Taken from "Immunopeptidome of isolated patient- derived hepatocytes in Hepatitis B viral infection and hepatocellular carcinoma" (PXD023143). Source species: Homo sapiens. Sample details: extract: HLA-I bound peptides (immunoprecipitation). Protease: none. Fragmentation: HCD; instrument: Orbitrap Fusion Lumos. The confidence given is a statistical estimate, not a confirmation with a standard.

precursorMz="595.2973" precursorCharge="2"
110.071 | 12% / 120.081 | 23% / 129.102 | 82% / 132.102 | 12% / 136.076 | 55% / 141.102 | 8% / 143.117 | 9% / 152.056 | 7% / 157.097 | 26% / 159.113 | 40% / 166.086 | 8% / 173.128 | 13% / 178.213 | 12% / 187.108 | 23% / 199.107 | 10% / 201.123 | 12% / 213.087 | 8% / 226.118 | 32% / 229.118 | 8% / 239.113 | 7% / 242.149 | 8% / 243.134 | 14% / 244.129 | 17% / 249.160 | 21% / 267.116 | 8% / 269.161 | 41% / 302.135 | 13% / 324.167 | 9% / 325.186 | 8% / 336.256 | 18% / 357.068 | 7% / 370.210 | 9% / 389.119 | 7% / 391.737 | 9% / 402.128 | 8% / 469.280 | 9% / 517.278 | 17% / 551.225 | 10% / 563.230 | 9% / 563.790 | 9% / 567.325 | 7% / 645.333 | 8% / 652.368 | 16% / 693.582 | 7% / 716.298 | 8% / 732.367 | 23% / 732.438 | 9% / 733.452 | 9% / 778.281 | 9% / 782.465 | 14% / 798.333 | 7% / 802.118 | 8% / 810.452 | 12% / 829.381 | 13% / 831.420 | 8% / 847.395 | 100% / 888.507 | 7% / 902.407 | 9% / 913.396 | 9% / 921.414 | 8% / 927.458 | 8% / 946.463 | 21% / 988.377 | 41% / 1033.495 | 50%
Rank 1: GVSVDSQFTHL
Confidence: 99%
Mods: none; Precursor mass error: +2.1 ppm; Matched intensity: 54%; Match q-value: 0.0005; Protein match: Peroxiredoxin-2 (PRDX2, P32119); Location: 74-84; Species: Homo sapiens; Observed mass: 1188.580 Da; Stretches of unproven order: G1-V2
Marked peaks:
132.102	y1
269.161	y2
370.210	y3
517.278	y4
645.333	y5
732.367	y6
847.395	y7
946.463	y8
1033.495	y9
157.097	b2
244.129	b3
829.381	y7-H2O
226.118	b3-H2O
325.186	b4-H2O
129.102	a2
159.113	VS-CO internal
187.108	VS internal
239.113	TH internal
302.135	SVD internal
110.071	H immonium
120.081	F immonium